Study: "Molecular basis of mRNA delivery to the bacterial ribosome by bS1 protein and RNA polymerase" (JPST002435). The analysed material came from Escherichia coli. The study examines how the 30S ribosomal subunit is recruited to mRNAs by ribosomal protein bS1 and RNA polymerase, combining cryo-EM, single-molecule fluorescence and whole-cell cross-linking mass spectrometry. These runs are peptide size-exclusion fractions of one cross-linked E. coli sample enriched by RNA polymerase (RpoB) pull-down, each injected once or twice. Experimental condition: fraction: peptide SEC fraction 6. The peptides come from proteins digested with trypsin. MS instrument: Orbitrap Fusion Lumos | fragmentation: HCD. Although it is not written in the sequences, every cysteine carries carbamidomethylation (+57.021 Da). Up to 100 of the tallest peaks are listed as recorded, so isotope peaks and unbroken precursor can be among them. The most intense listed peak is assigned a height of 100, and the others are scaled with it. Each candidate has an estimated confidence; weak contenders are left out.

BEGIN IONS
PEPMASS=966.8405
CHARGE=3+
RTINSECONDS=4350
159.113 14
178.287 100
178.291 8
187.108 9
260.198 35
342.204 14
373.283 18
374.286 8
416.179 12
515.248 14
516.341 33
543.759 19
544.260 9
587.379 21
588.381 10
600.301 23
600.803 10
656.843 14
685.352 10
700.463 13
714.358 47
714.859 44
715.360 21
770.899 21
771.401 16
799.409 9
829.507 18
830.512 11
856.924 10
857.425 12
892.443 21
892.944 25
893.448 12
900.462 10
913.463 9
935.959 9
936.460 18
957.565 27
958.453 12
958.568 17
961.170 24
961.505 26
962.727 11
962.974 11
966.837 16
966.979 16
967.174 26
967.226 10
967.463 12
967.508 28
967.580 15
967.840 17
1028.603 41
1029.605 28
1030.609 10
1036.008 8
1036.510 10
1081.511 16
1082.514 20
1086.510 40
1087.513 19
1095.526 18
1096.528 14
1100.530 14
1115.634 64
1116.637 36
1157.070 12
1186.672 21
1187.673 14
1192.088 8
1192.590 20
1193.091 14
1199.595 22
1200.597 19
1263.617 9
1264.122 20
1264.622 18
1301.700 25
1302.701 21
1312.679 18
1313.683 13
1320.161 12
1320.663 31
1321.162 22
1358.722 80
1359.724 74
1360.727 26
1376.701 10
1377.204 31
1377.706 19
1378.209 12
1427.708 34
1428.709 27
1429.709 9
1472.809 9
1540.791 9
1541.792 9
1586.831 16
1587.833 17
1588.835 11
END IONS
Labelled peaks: {"260.198": "y2", "373.283": "y3", "516.341": "y4", "587.379": "y5", "700.463": "y6", "829.507": "y7", "957.565": "y8", "1028.603": "y9", "1115.634": "y10", "1186.672": "y11", "1301.700": "y12", "1358.722": "y13", "1586.831": "y15", "187.108": "b2", "416.179": "b4", "515.248": "b5", "958.453": "b9", "1086.510": "b10", "543.759": "b10(2+)", "1199.595": "b11", "600.301": "b11(2+)", "1312.679": "b12", "656.843": "b12(2+)", "1427.708": "b13", "714.358": "b13(2+)", "1540.791": "b14", "770.899": "b14(2+)", "799.409": "b15(2+)", "856.924": "b16(2+)", "892.443": "b17(2+)", "935.959": "b18(2+)", "1192.088": "b23(2+)", "1263.617": "b24(2+)", "1320.161": "b25(2+)", "1376.701": "b26(2+)", "159.113": "a2", "961.170": "parent-17(3+)", "966.837": "parent(3+)", "342.204": "ILD internal", "374.286": "y3 isotope", "544.260": "b10(2+) isotope", "588.381": "y5 isotope", "600.803": "b11(2+) isotope", "714.859": "b13(2+) isotope", "715.360": "b13(2+) 2nd isotope", "771.401": "b14(2+) isotope", "830.512": "y7 isotope", "857.425": "b16(2+) isotope", "892.944": "b17(2+) isotope", "893.448": "b17(2+) 2nd isotope", "936.460": "b18(2+) isotope", "958.568": "y8 isotope", "961.505": "parent-17(3+) isotope", "967.174": "parent(3+) isotope", "967.508": "parent(3+) 2nd isotope", "967.840": "parent(3+) 3rd isotope", "1029.605": "y9 isotope", "1030.609": "y9 2nd isotope", "1087.513": "b10 isotope", "1116.637": "y10 isotope", "1187.673": "y11 isotope", "1192.590": "b23(2+) isotope", "1193.091": "b23(2+) 2nd isotope", "1200.597": "b11 isotope", "1264.122": "b24(2+) isotope", "1264.622": "b24(2+) 2nd isotope", "1302.701": "y12 isotope", "1313.683": "b12 isotope", "1320.663": "b25(2+) isotope", "1321.162": "b25(2+) 2nd isotope", "1359.724": "y13 isotope", "1360.727": "y13 2nd isotope", "1377.204": "b26(2+) isotope", "1377.706": "b26(2+) 2nd isotope", "1378.209": "b26(2+) 3rd isotope", "1428.709": "b13 isotope", "1429.709": "b13 2nd isotope", "1541.792": "b14 isotope", "1587.833": "y15 isotope", "1588.835": "y15 2nd isotope"}
ID: SVNDVKADEQILDIGDASAQELAE[Methyl]ILK
Probability correct: 90%
Competing matches: n/a
Precursor error: +4.4 ppm
Explained intensity: 84%
Bond coverage: 21 of 26
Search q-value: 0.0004
From protein: Phosphoglycerate kinase (pgk, Q8XD03)
Residues: 273-299
Protein's organism: Escherichia coli
Measured neutral mass: 2897.500 Da
Order taken from the database: S1-V2, N3-D4, K6-E9